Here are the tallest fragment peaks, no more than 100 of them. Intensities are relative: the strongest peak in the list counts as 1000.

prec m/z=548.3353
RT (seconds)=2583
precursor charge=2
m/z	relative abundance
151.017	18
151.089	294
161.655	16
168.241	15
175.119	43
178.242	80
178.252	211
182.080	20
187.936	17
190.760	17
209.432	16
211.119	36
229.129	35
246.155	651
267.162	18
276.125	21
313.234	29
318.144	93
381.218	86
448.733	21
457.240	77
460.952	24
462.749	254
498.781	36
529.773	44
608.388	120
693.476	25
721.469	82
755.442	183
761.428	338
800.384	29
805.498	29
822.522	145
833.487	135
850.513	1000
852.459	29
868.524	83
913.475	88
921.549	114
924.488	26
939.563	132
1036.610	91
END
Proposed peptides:
* RALPGLLEAR	99%
Mods: none
Molecular formula: C48H86N16O13
Calculated mass: 1094.6560 Da
Bonds covered: 7 of 9
From protein: Embigin (EMB, Q6PCB8)
Neutral mass: 1094.656 Da
Residues the ladder does not order: P4-L6
Annotation: y1 (175.119), b2-17 (211.119), y2-17 (229.129), y2 (246.155), a3 (313.234), b6 (608.388), a7 (693.476), b7 (721.469), y7 (755.442), a8 (822.522), b8-17 (833.487), b8 (850.513), y8 (868.524), b9 (921.549), y9 (939.563)

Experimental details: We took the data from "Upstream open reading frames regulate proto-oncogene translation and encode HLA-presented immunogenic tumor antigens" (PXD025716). The biological material was derived from Homo sapiens. Recorded for this sample: material: CD34-enriched hematopoietic progenitor cells from mobilized blood; clinical group: benign (no hematological malignancy); extract: HLA class I peptides (W6/32 immunoaffinity); method: nano-LC-MS/MS, Orbitrap Fusion Lumos, CID, positive. No protease was added before measurement. Fragmentation mode: CID.